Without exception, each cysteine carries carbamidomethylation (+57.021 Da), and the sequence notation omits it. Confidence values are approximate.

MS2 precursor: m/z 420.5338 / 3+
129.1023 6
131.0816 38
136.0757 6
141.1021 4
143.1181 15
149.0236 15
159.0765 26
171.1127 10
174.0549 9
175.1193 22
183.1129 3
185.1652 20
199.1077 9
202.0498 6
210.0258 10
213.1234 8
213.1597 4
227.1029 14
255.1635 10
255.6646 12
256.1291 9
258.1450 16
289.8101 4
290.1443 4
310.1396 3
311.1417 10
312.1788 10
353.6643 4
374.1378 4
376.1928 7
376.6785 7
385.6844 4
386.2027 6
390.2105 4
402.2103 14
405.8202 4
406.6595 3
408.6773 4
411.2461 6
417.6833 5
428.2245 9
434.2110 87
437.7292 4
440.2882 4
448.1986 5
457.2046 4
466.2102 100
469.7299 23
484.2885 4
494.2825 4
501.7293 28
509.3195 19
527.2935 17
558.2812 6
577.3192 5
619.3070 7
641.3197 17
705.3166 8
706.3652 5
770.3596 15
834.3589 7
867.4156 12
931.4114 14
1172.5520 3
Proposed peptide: SAVAPEM(ox)M(ox)VHR
Confidence: very strong, 99%
Modifications: oxidation on M7 and oxidation on M8
Calculated mass: 1258.5798 Da
Explained intensity: 59%
From protein: Dihydroxy-acid dehydratase (ilvD, Q3ZXH9)
Residues whose order the peaks leave open: none
Peak identities: 131.0816 is a2 | 159.0765 is b2 | 175.1193 is y1 | 258.1450 is b3 | 312.1788 is y2 | 374.1378 is PEM(ox) internal | 385.6844 is y6-CH4SO^2 | 408.6773 is y6-H2O^2 | 411.2461 is y3 | 417.6833 is y6^2 | 434.2110 is y7-CH4SO^2 | 457.2046 is y7-H2O^2 | 466.2102 is y7^2 | 469.7299 is y8-CH4SO^2 | 494.2825 is y4-CH4SO | 501.7293 is y8^2 | 558.2812 is y4 | 641.3197 is y5-CH4SO | 705.3166 is y5 | 770.3596 is y6-CH4SO | 834.3589 is y6 | 867.4156 is y7-CH4SO | 931.4114 is y7 | 1172.5520 is y10

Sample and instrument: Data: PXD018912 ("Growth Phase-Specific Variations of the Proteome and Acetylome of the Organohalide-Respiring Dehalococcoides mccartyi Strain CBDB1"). The biological source of the sample is Dehalococcoides mccartyi CBDB1. Sample conditions: strain: CBDB1; material: cells; medium: carbonate-buffered synthetic medium with acetate, hydrogen and 1,2,3-trichlorobenzene. The digest was prepared with trypsin.